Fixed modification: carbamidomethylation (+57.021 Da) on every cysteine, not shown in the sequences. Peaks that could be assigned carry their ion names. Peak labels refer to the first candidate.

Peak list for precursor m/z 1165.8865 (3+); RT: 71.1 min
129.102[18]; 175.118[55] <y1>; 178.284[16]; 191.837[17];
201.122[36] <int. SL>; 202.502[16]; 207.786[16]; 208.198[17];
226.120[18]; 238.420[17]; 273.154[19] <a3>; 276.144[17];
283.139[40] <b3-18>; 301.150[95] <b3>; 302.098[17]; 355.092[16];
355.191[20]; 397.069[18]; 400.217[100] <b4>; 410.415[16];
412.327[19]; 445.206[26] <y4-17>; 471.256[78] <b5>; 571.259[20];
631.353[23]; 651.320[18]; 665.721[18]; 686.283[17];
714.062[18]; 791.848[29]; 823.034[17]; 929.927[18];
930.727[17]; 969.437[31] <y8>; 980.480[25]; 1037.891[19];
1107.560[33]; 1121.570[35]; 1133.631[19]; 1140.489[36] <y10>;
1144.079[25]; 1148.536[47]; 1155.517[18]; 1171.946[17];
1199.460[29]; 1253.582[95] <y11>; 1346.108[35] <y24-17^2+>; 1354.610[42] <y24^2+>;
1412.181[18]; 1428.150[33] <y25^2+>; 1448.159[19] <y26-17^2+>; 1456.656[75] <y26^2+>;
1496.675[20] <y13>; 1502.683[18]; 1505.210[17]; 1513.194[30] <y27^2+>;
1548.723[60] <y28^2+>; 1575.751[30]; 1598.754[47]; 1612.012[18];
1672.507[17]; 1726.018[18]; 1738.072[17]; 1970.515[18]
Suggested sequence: (carb)-GSLVALGFSDGQEARPEEIGWLNGYNETTGER
Conf.: 90%
Competing matches: none close
Modified residues: carbamylation on the N-terminus
Formula: C150H227N43O54
Precursor error: +1.1 ppm
Explained intensity: 50%
Cleavages seen: 11 of 31
Protein match: Phosphatidylinositol 3-kinase regulatory subunit alpha (PIK3R1, P27986)
Neutral mass: 3494.638 Da
Order not fixed by the main ion series: G1-L3, S9-I19, G20-W21, N23-G24, Y25-E31

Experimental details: The sample under study is from Homo sapiens. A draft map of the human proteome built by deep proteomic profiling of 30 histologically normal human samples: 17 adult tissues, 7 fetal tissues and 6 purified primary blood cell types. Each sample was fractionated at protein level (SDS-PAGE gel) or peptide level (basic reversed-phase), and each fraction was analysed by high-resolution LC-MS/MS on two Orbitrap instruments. Conditions of this sample: clinical group: histologically normal; time: adult; material: CD4+ T cells; extract: basic reversed-phase peptide fractionation; method: basic reversed-phase fractionation, LTQ Orbitrap Elite; fraction: 22. The digestion used trypsin. These are HCD spectra.